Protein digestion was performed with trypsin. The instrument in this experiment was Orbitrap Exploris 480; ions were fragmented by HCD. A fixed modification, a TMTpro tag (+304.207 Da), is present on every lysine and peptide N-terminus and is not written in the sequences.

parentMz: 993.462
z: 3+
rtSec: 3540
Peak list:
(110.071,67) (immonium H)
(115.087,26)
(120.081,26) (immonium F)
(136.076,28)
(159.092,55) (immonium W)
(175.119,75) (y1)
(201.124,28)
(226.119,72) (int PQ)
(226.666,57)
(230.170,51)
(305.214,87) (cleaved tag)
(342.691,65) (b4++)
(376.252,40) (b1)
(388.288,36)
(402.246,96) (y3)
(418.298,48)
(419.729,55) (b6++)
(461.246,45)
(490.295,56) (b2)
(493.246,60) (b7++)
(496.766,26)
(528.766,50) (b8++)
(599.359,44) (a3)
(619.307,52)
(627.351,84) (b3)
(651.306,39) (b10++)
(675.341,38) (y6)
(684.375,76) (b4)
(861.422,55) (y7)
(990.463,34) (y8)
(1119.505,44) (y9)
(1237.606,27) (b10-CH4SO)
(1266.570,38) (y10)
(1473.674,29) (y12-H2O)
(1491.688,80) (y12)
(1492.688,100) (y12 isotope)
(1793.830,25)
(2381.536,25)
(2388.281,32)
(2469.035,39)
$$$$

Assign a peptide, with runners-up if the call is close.
ANHGPGM[Oxidation]AMNWPQFEEWSADLNR
Certainty: 99%

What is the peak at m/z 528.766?
The peak at m/z 528.766 is assigned to b8++, which represents the first 8 residues (ANHGPGMA), charge 2+.

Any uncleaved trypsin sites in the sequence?
There are none.